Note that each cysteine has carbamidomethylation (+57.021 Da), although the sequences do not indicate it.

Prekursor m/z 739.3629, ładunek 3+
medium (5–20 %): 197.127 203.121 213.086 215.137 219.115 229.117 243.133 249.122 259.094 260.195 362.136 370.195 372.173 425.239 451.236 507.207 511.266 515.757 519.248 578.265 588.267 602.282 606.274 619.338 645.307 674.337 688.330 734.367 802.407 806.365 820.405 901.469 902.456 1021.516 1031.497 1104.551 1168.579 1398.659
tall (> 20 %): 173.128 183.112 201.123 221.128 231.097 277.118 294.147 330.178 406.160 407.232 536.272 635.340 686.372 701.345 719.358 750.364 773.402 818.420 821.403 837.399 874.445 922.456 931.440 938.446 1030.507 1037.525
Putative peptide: VTFEELVTEMVTSDVELM[Oxidation]K
ID confidence: high
Precursor error: +1.3 ppm
Bonds covered: 12 of 18
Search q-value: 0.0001
Measured neutral mass: 2215.067 Da
Stretches of unproven order: V1-T2, F3-E5, T8-M10, M18-K19
Fragment assignments:
173.128,a2
183.112,b2-18
201.123,b2
213.086,internal-TE-18
215.137,internal-EL-28
221.128,internal-TF-28
229.117,internal-VE
231.097,internal-TE
243.133,internal-EL
249.122,internal-TF
259.094,internal-EE
277.118,y2-17
294.147,y2
330.178,b3-18
362.136,internal-TEM
372.173,internal-EEL
406.160,internal-FEE
407.232,y3
507.207,internal-TFEE
519.248,y4-17
536.272,y4
588.267,b5-18
606.274,b5
635.340,y5
686.372,y6-64
701.345,b6-18
719.358,b6
750.364,y6
773.402,y7-64
818.420,b7
837.399,y7
874.445,y8-64
901.469,b8-18
938.446,y8
1030.507,b9-18
1037.525,y9
1104.551,y10-64
1398.659,y12

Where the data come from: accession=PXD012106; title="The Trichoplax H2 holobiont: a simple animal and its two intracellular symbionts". Sample organism: Trichoplax sp. H2. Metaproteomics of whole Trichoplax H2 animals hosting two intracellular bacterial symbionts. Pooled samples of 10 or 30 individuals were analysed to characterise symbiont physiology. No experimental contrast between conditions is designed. Sample details: material: whole animals. Proteins were proteolysed with trypsin. Instrument: Q Exactive, HCD.